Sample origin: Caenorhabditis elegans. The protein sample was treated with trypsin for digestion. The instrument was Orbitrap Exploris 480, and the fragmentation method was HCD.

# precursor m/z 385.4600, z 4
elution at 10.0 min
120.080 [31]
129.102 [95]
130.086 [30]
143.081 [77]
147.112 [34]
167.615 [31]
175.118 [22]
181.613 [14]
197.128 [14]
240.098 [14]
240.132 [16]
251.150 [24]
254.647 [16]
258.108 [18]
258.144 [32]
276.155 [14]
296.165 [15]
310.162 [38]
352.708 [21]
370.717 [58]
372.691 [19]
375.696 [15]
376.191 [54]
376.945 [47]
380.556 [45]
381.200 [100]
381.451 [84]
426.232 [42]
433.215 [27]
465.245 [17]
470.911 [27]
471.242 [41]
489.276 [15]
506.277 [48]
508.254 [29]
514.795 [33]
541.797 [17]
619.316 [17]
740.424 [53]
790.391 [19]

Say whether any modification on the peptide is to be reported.
No, none.

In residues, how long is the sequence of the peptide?
A total of 12 residues.

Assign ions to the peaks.
147.112 y1, 276.155 y2, 790.391 y6, 433.215 y10^3, 470.911 y11^3, 254.647 b4^2, 129.102 y1-18, 130.086 y1-17, 258.144 y2-18, 181.613 b3-17^2, 619.316 b5-17, 310.162 b5-17^2, 381.200 p-17^4, 381.451 p-17^4 13C, 471.242 y11^3 13C

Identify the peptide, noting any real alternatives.
KLHEQLEQEKEK, high, 99%

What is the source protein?
Ribosome-binding protein 1 (tcc-1, Q9GRZ9), residues 315 to 326.

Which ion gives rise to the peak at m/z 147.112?
That peak, m/z 147.112, is y1: the last residue (K), charge 1+.